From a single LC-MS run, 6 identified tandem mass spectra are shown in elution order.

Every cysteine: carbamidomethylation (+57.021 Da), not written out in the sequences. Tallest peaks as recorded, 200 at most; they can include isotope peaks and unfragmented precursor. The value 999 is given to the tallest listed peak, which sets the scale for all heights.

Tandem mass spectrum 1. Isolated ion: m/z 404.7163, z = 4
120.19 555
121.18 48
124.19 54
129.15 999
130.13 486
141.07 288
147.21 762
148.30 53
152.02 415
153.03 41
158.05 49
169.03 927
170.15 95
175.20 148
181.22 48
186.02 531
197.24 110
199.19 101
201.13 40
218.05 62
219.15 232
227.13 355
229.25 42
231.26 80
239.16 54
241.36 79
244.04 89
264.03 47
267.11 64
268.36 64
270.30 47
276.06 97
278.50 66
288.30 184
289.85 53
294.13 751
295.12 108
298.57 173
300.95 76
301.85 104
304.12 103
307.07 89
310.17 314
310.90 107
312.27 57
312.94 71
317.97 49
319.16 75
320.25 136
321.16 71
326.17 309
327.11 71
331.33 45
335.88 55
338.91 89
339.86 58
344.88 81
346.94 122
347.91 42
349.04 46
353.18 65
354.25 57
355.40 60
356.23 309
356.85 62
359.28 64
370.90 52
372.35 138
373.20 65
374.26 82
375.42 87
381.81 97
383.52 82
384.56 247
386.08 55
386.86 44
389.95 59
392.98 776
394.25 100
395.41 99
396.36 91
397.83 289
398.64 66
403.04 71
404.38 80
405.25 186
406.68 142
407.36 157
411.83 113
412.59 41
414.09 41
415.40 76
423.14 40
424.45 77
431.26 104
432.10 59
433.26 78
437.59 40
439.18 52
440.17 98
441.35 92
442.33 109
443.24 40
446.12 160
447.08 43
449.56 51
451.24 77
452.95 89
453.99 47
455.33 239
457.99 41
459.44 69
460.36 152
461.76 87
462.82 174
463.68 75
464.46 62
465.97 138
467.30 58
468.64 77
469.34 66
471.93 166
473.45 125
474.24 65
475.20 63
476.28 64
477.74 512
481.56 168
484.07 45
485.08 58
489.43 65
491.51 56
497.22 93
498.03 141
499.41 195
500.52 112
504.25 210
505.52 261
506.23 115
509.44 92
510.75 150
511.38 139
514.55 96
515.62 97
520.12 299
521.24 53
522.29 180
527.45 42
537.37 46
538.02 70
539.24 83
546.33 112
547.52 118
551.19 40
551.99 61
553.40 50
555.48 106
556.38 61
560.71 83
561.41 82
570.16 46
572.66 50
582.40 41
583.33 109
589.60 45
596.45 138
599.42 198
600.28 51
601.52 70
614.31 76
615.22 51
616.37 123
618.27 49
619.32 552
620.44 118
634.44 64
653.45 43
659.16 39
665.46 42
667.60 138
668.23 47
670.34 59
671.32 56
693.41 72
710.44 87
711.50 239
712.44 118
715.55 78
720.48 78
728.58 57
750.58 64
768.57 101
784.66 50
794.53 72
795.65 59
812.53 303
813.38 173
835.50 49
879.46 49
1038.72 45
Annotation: 147.21 -> y1, 294.13 -> y2, 522.29 -> y4, 619.32 -> y5, 310.17 -> y5(2+), 667.60 -> y11(2+), 477.74 -> y12(3+), 186.02 -> b2, 499.41 -> b9(2+), 129.15 -> y1-H2O, 504.25 -> y4-H2O, 169.03 -> b2-NH3, 158.05 -> a2, 120.19 -> imm(F), 620.44 -> y5+i
Likeliest peptide: GQPVRKDDTPEVFK
ID confidence: 99%
Precursor mass error: -0.3 ppm

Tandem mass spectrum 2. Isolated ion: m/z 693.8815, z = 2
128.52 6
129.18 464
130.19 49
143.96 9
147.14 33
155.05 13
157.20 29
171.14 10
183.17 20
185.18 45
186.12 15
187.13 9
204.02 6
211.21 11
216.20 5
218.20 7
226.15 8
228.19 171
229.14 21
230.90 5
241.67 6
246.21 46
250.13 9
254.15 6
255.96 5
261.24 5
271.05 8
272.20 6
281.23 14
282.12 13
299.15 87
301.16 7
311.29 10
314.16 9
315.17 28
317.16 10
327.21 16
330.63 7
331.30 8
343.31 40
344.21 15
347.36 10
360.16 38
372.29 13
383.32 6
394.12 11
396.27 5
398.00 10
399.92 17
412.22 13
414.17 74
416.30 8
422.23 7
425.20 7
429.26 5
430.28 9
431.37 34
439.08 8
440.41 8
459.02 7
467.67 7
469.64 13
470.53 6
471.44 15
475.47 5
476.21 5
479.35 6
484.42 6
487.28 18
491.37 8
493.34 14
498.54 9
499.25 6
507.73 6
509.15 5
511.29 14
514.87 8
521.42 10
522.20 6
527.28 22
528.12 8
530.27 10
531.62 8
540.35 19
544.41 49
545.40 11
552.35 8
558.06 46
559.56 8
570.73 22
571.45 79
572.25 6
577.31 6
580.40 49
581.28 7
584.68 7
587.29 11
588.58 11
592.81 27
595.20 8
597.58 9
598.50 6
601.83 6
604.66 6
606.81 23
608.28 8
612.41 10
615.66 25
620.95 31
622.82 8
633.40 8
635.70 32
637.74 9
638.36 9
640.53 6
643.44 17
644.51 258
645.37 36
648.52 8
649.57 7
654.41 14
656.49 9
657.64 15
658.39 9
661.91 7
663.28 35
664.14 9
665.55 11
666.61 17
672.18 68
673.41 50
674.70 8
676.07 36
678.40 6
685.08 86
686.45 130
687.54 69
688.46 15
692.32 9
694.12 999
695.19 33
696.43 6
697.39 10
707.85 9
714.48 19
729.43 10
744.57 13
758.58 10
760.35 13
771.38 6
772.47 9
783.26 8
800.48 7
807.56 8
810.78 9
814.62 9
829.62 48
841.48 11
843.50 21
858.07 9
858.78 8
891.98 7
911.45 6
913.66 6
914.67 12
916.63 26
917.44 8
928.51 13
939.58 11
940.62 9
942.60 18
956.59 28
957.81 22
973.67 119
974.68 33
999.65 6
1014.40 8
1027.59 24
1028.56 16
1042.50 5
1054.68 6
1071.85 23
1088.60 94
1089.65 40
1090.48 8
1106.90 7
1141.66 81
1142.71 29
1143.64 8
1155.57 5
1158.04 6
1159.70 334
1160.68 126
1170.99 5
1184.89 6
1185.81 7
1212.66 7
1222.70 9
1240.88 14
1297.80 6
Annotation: 147.14 -> y1, 246.21 -> y2, 360.16 -> y3, 431.37 -> y4, 544.41 -> y5, 829.62 -> y8, 916.63 -> y9, 973.67 -> y10, 1088.60 -> y11, 1159.70 -> y12, 580.40 -> y12(2+), 644.51 -> y13(2+), 228.19 -> b2, 299.15 -> b3, 414.17 -> b4, 471.44 -> b5, 558.06 -> b6, 714.48 -> b8, 843.50 -> b9, 1027.59 -> b11, 1141.66 -> b12, 1240.88 -> b13, 129.18 -> y1-H2O, 343.31 -> y3-NH3, 211.21 -> b2-NH3, 281.23 -> b3-H2O, 540.35 -> b6-H2O, 697.39 -> b8-NH3, 939.58 -> b10-NH3, 530.27 -> a6, 686.45 -> a8, 685.08 -> p-H2O(2+), 545.40 -> y5+i, 917.44 -> y9+i, 974.68 -> y10+i, 1028.56 -> b11+i, 1089.65 -> y11+i, 1160.68 -> y12+i
Likeliest peptide: VKADGSGVELANVK
ID confidence: 99%
Precursor mass error: -2.2 ppm

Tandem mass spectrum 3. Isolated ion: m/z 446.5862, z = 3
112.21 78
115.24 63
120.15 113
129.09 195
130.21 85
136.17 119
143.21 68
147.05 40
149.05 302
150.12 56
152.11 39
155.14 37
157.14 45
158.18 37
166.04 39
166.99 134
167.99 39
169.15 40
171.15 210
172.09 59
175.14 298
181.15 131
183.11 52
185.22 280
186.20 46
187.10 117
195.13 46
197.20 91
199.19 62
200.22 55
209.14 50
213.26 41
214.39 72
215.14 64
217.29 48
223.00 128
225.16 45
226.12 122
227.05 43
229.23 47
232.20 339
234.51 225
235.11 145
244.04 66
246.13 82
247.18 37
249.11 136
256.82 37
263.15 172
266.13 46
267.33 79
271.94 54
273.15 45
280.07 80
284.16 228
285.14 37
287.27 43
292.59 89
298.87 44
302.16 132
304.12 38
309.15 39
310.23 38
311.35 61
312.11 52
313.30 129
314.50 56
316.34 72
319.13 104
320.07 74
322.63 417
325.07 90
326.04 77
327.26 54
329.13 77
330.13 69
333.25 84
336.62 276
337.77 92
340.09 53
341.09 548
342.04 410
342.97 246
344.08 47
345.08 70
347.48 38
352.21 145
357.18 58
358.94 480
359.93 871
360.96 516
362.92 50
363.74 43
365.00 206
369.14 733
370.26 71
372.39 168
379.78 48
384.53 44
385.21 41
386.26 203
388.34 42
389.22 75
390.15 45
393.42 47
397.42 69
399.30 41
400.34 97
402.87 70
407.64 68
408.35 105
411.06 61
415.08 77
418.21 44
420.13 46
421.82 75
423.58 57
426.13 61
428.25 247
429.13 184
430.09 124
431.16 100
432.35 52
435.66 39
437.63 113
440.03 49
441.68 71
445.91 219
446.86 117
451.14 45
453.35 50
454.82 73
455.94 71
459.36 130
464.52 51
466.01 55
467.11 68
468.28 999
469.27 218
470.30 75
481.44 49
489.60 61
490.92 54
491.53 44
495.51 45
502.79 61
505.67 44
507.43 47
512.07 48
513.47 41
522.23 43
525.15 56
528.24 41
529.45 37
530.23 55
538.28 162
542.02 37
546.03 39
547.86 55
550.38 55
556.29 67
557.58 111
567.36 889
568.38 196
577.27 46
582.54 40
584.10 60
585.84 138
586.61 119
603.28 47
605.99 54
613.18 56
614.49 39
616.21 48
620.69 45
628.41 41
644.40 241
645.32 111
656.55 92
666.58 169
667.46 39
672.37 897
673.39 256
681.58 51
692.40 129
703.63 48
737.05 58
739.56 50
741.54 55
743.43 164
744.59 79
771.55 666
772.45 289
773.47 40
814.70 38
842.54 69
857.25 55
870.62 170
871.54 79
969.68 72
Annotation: 175.14 -> y1, 232.20 -> y2, 369.14 -> y3, 185.22 -> y3(2+), 468.28 -> y4, 567.36 -> y5, 284.16 -> y5(2+), 329.13 -> b3, 428.25 -> b4, 263.15 -> b5(2+), 672.37 -> b6, 336.62 -> b6(2+), 771.55 -> b7, 386.26 -> b7(2+), 352.21 -> y3-NH3, 120.15 -> imm(F), 370.26 -> y3+i, 469.27 -> y4+i, 568.38 -> y5+i, 673.39 -> b6+i, 772.45 -> b7+i
Likeliest peptide: DGRVPFVVVHGR
ID confidence: 99%
Precursor mass error: +0.3 ppm

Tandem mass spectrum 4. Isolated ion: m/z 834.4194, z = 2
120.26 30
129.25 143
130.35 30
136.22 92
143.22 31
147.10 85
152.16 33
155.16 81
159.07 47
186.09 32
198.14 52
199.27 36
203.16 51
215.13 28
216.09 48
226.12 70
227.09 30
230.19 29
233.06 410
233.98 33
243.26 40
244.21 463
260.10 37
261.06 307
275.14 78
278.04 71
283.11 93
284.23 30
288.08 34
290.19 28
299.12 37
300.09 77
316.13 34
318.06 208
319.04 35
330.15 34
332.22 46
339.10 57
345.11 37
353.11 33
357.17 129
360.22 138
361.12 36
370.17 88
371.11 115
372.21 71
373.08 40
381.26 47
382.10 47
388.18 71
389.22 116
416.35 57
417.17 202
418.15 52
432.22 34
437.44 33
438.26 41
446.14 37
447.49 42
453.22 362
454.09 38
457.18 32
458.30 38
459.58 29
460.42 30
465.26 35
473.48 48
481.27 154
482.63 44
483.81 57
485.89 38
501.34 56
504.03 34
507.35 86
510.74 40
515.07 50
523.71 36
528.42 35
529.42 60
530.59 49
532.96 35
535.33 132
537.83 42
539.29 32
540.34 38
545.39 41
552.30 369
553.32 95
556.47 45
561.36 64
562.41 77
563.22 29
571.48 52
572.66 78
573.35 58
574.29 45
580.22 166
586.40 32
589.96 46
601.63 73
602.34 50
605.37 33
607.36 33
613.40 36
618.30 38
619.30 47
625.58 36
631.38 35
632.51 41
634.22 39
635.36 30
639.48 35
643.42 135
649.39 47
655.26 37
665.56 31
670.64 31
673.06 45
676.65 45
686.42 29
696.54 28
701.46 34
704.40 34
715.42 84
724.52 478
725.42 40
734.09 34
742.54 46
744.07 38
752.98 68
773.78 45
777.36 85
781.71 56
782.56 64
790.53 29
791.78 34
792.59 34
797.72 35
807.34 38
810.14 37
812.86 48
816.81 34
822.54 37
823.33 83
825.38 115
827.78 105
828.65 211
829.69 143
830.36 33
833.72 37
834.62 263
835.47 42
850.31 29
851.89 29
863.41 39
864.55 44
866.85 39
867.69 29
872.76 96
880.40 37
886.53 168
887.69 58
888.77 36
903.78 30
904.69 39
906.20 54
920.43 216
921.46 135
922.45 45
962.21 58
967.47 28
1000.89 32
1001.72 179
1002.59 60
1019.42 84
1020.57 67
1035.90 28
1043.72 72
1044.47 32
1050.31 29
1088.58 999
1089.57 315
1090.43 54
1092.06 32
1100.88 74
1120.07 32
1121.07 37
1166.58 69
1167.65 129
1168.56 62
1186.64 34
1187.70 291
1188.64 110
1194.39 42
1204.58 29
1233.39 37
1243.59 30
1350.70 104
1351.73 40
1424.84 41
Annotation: 147.10 -> y1, 244.21 -> y2, 357.17 -> y3, 458.30 -> y4, 529.42 -> y5, 643.42 -> y6, 742.54 -> y7, 886.53 -> y9, 1001.72 -> y10, 1088.58 -> y11, 1187.70 -> y12, 1350.70 -> y13, 724.52 -> y14(2+), 318.06 -> b3, 481.27 -> b4, 580.22 -> b5, 715.42 -> y14-H2O(2+), 203.16 -> b2-H2O, 649.39 -> b6-H2O, 290.19 -> a3, 453.22 -> a4, 552.30 -> a5, 825.38 -> p-H2O(2+), 887.69 -> y9+i, 1002.59 -> y10+i, 1089.57 -> y11+i, 1188.64 -> y12+i, 1351.73 -> y13+i
Likeliest peptide: YGPYVSDGSVNATLPK
ID confidence: 99%
Precursor mass error: +2.4 ppm

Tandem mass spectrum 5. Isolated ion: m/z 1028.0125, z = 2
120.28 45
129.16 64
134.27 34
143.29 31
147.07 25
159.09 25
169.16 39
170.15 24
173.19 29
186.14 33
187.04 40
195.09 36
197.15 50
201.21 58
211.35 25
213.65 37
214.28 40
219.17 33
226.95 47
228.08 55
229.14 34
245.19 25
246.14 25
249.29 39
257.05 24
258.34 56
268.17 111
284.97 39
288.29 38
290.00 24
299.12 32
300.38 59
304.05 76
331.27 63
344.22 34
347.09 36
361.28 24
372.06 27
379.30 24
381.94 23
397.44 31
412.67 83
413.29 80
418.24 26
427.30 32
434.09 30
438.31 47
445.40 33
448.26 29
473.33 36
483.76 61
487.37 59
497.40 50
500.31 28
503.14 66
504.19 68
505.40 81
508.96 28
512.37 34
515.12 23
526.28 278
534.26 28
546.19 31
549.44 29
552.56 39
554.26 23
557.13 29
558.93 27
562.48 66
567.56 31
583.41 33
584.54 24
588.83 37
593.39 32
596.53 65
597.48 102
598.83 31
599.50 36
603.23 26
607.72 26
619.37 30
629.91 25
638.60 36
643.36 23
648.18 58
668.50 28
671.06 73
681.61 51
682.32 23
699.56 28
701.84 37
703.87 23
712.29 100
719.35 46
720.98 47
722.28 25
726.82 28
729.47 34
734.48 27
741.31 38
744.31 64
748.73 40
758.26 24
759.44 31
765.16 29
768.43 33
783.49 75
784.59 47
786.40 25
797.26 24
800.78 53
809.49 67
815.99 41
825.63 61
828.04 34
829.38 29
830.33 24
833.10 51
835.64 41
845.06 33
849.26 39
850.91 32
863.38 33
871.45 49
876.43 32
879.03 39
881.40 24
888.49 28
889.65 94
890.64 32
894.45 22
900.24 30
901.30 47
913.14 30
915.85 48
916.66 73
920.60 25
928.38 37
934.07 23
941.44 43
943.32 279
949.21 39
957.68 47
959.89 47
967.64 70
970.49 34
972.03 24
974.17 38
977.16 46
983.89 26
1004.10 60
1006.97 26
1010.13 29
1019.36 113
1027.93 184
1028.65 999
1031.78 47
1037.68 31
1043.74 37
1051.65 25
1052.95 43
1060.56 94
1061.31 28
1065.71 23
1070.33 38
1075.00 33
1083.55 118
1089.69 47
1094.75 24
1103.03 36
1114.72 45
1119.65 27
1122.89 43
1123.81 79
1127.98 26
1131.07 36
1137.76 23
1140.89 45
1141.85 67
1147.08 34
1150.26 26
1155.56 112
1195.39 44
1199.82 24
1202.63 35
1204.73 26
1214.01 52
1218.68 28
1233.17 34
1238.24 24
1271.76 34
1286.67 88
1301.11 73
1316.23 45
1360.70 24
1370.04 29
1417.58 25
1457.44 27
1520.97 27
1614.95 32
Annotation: 526.28 -> y4, 712.29 -> y6, 1155.56 -> y10, 1286.67 -> y11, 1417.58 -> y12, 943.32 -> y17(2+), 268.17 -> b3, 438.31 -> b5, 1019.36 -> p-H2O(2+)
Likeliest peptide: AVPVAEAMMACVLADHTLR
ID confidence: 98%
Precursor mass error: -0.3 ppm

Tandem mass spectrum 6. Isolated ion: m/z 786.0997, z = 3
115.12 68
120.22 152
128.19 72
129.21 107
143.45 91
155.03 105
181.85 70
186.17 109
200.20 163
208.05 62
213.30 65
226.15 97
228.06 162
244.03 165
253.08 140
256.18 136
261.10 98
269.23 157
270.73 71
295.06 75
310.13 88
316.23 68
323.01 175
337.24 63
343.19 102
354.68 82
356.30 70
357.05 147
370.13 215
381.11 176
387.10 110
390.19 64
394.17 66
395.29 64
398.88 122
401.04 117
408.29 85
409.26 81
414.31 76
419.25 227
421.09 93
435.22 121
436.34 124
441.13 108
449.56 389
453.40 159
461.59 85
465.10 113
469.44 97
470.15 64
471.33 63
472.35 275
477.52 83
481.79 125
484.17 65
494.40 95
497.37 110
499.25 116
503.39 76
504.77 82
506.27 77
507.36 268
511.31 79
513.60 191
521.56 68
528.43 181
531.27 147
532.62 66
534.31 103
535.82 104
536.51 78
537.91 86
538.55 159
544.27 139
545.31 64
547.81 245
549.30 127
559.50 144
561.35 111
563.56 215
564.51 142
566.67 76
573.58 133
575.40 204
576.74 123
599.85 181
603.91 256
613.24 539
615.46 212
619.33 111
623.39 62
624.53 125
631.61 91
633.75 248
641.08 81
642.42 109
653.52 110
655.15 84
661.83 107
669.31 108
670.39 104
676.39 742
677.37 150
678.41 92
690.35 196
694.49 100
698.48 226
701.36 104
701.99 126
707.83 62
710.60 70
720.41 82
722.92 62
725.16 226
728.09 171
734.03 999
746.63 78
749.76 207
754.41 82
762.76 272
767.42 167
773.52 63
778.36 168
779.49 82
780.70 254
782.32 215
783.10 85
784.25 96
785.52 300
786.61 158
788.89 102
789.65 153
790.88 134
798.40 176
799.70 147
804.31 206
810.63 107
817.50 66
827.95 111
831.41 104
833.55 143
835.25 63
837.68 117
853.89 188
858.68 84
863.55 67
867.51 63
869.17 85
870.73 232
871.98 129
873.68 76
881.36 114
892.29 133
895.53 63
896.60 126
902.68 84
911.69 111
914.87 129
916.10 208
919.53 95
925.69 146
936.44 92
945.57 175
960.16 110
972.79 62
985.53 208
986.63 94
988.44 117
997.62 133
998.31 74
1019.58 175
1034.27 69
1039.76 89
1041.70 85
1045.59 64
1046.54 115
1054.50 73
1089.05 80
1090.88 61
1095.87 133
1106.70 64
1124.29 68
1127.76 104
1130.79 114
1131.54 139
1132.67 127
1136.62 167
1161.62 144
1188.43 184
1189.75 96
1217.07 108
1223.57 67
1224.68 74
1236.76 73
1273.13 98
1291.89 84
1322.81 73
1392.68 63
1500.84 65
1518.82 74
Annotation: 419.25 -> y3, 619.33 -> y5, 676.39 -> y6, 902.68 -> y8, 1127.76 -> y11, 1224.68 -> y12, 613.24 -> y12(2+), 669.31 -> y13(2+), 916.10 -> y17(2+), 833.55 -> b8, 1019.58 -> b9, 615.46 -> b11(2+), 728.09 -> b14(2+), 120.22 -> imm(F), 677.37 -> y6+i
Likeliest peptide: SLLDPHVAWIPGPALLGAEPFR
ID confidence: 99%
Precursor mass error: +1.4 ppm

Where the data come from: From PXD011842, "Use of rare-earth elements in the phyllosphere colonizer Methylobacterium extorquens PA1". Sample origin: Methylorubrum extorquens PA1. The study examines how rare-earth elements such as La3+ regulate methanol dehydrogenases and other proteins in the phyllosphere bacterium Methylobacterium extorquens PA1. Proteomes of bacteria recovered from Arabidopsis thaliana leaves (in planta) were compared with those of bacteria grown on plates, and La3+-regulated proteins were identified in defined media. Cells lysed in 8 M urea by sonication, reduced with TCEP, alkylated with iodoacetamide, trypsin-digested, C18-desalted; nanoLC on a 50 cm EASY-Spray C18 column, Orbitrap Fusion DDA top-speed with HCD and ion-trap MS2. Peptides were produced with trypsin as the protease. How were the spectra acquired? On Orbitrap Fusion, using HCD. Fragment tolerance: 0.5 m/z.